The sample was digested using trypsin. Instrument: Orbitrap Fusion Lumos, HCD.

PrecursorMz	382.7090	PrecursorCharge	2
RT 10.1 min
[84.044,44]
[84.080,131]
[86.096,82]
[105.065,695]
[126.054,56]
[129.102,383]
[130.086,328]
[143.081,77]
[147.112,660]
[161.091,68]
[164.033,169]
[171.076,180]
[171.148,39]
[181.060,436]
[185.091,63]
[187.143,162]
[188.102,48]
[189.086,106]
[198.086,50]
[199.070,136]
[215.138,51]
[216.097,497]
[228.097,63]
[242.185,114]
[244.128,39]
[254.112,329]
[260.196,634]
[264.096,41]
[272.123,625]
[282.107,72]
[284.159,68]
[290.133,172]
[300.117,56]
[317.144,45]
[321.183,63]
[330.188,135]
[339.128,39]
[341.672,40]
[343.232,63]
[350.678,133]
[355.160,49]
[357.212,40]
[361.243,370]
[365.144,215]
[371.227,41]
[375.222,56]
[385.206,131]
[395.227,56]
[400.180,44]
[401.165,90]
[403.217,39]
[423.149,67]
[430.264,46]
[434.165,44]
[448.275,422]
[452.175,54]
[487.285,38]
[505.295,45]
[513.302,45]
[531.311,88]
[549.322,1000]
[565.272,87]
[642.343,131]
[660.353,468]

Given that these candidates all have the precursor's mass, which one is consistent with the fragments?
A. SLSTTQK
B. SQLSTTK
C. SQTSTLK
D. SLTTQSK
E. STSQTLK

Candidate C, SQTSTLK.

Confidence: secure, 98%
Peak assignments:
y1: 147.112
y2: 260.196
y3: 361.243
y4: 448.275
y5: 549.322
b2: 216.097
b3: 317.144
y1-H2O: 129.102
y1-NH3: 130.086
y2-H2O: 242.185
y3-H2O: 343.232
y4-H2O: 430.264
y5-H2O: 531.311
y6-NH3: 660.353
y6-H2O(2+): 330.188
b2-H2O: 198.086
b2-NH3: 199.070
b3-NH3: 300.117
a2: 188.102
internal TS-CO: 161.091
internal TS-H2O: 171.076
internal TL-CO: 187.143
internal TS: 189.086
internal TL: 215.138
internal TST-H2O: 272.123
internal TST: 290.133
internal TSTL: 403.217
imm Q-NH3: 84.044
imm K-NH3: 84.080
imm L/I: 86.096